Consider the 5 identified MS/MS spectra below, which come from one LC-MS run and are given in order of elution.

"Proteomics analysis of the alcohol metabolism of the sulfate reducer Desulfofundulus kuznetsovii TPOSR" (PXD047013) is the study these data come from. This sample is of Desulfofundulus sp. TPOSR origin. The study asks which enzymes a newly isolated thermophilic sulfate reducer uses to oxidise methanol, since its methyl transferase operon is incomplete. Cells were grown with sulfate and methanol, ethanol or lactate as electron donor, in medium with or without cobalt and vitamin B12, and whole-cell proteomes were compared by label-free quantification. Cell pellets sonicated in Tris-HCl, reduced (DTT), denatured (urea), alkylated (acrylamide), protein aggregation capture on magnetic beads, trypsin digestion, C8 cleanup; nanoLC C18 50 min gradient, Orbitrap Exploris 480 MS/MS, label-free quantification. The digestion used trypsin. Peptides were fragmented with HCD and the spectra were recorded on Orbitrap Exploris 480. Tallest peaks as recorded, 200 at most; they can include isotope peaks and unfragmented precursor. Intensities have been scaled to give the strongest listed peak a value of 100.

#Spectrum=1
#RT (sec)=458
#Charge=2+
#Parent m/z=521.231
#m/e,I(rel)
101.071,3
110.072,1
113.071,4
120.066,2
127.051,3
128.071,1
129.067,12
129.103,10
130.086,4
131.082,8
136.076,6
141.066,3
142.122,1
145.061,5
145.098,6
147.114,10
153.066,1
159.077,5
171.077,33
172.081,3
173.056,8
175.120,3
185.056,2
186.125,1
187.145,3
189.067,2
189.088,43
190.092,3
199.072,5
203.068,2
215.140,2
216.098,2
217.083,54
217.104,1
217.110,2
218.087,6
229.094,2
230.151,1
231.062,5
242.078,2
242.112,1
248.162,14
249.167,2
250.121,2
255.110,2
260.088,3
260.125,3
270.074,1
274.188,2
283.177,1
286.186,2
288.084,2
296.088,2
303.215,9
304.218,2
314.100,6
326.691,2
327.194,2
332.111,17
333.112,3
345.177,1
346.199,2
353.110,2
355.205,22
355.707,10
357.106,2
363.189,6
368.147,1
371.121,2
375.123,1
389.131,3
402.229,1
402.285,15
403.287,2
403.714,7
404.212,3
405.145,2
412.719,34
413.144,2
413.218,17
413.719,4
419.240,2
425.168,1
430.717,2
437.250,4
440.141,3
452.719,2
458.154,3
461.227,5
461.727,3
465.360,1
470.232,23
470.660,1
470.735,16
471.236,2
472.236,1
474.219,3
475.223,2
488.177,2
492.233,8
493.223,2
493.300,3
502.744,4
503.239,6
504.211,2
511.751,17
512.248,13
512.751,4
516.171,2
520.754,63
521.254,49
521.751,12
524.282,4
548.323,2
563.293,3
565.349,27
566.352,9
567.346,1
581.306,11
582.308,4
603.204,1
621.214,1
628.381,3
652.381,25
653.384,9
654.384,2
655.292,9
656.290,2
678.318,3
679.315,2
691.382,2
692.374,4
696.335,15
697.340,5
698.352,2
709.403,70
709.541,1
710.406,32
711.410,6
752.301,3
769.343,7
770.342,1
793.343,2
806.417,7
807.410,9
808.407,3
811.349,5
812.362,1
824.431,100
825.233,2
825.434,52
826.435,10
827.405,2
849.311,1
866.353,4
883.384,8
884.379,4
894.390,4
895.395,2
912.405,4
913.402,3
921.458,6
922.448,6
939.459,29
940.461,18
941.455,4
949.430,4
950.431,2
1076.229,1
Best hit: GTNNYEDTK
Certainty: good, 90%
Theoretical neutral mass: 1040.4411 Da
Assigned peaks: y1-H2O = 129.10; y1-NH3 = 130.09; a2 = 131.08; immonium Y = 136.08; b2-H2O = 141.07; y1 = 147.11; b2 = 159.08; y2-H2O = 230.15; y2 = 248.16; y2 isotope = 249.17; b3-H2O = 255.11; y3-H2O = 345.18; y3 = 363.19; y4-H2O = 474.22; y4-H2O isotope = 475.22; y4 = 492.23; y5 = 655.29; y5 isotope = 656.29; y6 = 769.34; y6 isotope = 770.34; y7-NH3 = 866.35; y7 = 883.38

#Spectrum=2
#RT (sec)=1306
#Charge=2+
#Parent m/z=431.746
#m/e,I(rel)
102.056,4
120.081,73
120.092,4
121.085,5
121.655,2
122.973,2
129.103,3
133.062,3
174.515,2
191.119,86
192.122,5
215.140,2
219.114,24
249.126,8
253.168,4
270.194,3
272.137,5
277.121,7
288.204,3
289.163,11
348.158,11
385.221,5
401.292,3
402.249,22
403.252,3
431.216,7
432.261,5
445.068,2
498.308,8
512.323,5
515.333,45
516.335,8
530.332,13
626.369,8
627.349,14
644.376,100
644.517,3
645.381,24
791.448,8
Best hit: AFEIIRN
Certainty: firm, 99%
Theoretical neutral mass: 861.4709 Da
Assigned peaks: immonium E = 102.06; immonium F = 120.08; immonium F isotope = 121.09; y1 = 133.06; a2 = 191.12; a2 isotope = 192.12; b2 = 219.11; FE-CO internal = 249.13; IR internal = 270.19; y2-NH3 = 272.14; FE internal = 277.12; y2 = 289.16; b3 = 348.16; y3-NH3 = 385.22; y3 = 402.25; y3 isotope = 403.25; y4-NH3 = 498.31; EIIR internal = 512.32; y4 = 515.33; y4 isotope = 516.34; y5-H2O = 626.37; y5-NH3 = 627.35; y5 = 644.38; y5 isotope = 645.38; y6 = 791.45

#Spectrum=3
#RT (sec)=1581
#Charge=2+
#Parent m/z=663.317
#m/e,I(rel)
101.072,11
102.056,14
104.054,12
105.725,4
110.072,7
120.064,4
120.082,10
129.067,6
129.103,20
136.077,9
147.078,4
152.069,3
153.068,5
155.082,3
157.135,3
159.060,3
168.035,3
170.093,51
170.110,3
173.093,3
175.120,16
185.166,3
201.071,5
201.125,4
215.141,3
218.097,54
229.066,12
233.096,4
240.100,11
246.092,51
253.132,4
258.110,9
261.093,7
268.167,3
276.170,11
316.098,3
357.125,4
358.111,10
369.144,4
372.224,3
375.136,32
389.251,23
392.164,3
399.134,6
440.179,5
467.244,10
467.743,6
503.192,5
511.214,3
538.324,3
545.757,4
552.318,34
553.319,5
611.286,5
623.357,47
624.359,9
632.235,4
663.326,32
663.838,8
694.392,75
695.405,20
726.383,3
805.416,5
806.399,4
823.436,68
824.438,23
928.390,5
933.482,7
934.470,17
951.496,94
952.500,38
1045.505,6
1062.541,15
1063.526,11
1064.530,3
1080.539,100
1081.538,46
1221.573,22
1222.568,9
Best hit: NMEQEAAYLTR
Certainty: firm, 99%
Theoretical neutral mass: 1324.6082 Da
Assigned peaks: immonium Q = 101.07; immonium E = 102.06; immonium M = 104.05; immonium Y = 136.08; y1 = 175.12; LT internal = 215.14; a2 = 218.10; b2-NH3 = 229.07; ME-CO internal = 233.10; EQ-H2O internal = 240.10; b2 = 246.09; EQ internal = 258.11; ME internal = 261.09; y2 = 276.17; b3-H2O = 357.13; b3-NH3 = 358.11; y3-NH3 = 372.22; b3 = 375.14; y3 = 389.25; y8-H2O++ = 467.24; y8-H2O++ isotope = 467.74; b4 = 503.19; y4 = 552.32; y4 isotope = 553.32; y5 = 623.36; y5 isotope = 624.36; b5 = 632.24; y6 = 694.39; y7 = 823.44; y7 isotope = 824.44; y8-H2O = 933.48; y8-NH3 = 934.47; y8 = 951.50; y8 isotope = 952.50; y9 = 1080.54; y9 isotope = 1081.54

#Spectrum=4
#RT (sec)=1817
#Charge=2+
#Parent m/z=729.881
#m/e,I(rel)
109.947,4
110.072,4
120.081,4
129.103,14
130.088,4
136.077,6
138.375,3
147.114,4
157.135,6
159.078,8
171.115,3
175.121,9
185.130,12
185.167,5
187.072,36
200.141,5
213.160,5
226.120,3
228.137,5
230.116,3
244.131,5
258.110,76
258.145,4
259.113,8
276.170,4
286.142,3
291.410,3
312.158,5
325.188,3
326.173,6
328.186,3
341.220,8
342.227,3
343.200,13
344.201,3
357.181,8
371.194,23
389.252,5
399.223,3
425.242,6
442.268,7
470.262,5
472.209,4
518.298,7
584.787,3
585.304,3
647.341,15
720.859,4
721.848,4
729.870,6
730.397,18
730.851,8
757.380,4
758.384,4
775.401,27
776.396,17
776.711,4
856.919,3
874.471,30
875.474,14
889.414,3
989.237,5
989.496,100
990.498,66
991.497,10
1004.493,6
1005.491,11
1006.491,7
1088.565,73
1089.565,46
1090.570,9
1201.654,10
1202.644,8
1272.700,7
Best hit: GEALVDVQEELTR
Certainty: firm, 99%
Theoretical neutral mass: 1457.7362 Da
Assigned peaks: AL-CO internal = 157.14; a2 = 159.08; y1 = 175.12; AL internal = 185.13; LV-CO internal = 185.17; b2 = 187.07; VQ-CO internal = 200.14; LV internal = 213.16; VQ internal = 228.14; a3 = 230.12; b3 = 258.11; b3 isotope = 259.11; y2 = 276.17; a4 = 343.20; a4 isotope = 344.20; VQE internal = 357.18; b4 = 371.19; y3 = 389.25; a5 = 442.27; b5 = 470.26; DVQE internal = 472.21; y4 = 518.30; y5 = 647.34; y6-H2O = 757.38; y6-NH3 = 758.38; y6 = 775.40; y7 = 874.47; y7 isotope = 875.47; y8 = 989.50; y8 isotope = 990.50; y8 2nd isotope = 991.50; y9 = 1088.57; y9 isotope = 1089.57; y9 2nd isotope = 1090.57; y10 = 1201.65; y11 = 1272.70

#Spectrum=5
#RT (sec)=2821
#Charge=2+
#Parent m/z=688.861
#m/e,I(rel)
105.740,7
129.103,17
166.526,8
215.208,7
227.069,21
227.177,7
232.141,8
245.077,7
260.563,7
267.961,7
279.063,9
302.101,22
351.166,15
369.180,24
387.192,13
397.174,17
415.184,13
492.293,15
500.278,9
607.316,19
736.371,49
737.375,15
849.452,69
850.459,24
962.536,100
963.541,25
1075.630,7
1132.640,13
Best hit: EDGILLEDIFGR
Certainty: firm, 99%
Theoretical neutral mass: 1375.6983 Da
Assigned peaks: b2-H2O = 227.07; IL internal = 227.18; y2 = 232.14; b2 = 245.08; b3 = 302.10; a4 = 387.19; b4-H2O = 397.17; b4 = 415.18; y4 = 492.29; y5 = 607.32; y6 = 736.37; y6 isotope = 737.38; y7 = 849.45; y7 isotope = 850.46; y8 = 962.54; y8 isotope = 963.54; y9 = 1075.63; y10 = 1132.64